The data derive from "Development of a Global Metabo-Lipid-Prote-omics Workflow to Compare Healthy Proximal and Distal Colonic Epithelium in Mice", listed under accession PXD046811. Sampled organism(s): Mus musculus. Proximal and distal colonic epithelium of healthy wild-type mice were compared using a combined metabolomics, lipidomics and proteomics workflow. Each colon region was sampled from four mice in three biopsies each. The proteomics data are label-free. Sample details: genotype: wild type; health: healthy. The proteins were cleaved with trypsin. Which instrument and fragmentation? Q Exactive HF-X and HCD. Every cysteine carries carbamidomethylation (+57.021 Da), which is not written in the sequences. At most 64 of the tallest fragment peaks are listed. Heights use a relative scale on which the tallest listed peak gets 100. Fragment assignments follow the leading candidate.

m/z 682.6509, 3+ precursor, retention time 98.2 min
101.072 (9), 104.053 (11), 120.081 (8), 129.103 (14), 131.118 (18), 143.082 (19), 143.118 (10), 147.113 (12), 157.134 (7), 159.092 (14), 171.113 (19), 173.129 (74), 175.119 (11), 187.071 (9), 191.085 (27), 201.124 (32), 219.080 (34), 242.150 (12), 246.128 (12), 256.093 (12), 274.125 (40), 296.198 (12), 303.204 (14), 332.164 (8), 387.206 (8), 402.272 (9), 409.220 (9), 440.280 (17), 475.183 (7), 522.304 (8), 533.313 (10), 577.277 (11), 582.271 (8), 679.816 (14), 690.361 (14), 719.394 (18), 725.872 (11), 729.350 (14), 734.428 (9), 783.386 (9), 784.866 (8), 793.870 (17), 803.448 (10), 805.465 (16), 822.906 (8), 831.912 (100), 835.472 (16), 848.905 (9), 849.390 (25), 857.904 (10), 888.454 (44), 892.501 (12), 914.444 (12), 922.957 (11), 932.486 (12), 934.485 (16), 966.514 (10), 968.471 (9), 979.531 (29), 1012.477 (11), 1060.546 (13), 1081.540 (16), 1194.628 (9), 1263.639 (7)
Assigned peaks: 175.12 -> y1 +R, 409.22 -> y3 +SF, 522.30 -> y4 +L, 679.82 -> y11^2+, 729.35 -> y12^2+ +V, 793.87 -> y13^2+ +E, 857.90 -> y14^2+ +Q, 914.44 -> y15^2+ +I, 219.08 -> b2 +SM, 332.16 -> b3 +I, 784.87 -> y13-18^2+, 849.39 -> y14-17^2+, 191.09 -> a2, 101.07 -> Imm-Q, 104.05 -> Imm-M, 120.08 -> Imm-F
Candidate: SMIQEVDEDFDSKLSFR, probability 90%
PTMs: none
Error: -5.0 ppm
Cleavages seen: 8 of 16
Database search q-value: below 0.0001
Protein's organism: Mus musculus
Neutral mass: 2044.931 Da
Stretches of unproven order: S1-M2, D7-K13, S15-F16
Another precursor seems to contribute: SLMVDHVTEVSQWMVGVK (3+, m/z 682.35): 147.11 -> y1, 201.12 -> b2, 303.20 -> y3, 402.27 -> y4, 533.31 -> y5, 719.39 -> y6, 934.49 -> y8, 1012.48 -> b9, 1263.64 -> y11